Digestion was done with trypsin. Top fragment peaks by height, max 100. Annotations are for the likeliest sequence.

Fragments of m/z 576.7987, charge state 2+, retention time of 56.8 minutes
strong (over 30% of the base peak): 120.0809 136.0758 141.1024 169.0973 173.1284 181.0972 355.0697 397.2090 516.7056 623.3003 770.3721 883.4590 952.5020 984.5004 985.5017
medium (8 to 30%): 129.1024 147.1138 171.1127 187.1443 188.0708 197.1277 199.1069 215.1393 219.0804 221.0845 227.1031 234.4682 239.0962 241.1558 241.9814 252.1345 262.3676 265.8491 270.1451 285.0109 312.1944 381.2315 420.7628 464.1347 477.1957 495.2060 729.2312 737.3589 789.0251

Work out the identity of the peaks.
y1 at 147.11 | y3 at 397.21 | y5 at 623.30 | y6 at 770.37 | y7 at 883.46 | y8 at 984.50 | b2 at 169.10 | b3 at 270.15 | y1-H2O at 129.10 | b3-H2O at 252.13 | a2 at 141.10 | int. PT-CO at 171.11 | int. PT-H2O at 181.10 | int. TL-CO at 187.14 | int. TL-H2O at 197.13 | int. PT at 199.11 | int. TL at 215.14 | int. PE at 227.10 | int. PTL at 312.19 | int. PESY at 477.20 | immonium F at 120.08 | immonium Y at 136.08 | y8 iso1 at 985.50

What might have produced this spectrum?
APTLFPESYK (very strong, 99%)

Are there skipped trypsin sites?
It has none.

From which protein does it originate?
ubiquitinyl hydrolase 1 (PTSG_09392, F2UMH7, Salpingoeca rosetta), residues 1302 to 1311.

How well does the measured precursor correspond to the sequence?
By calculation the m/z is 576.8004, which means an error of -3.0 ppm.

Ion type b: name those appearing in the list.
b2 and b3.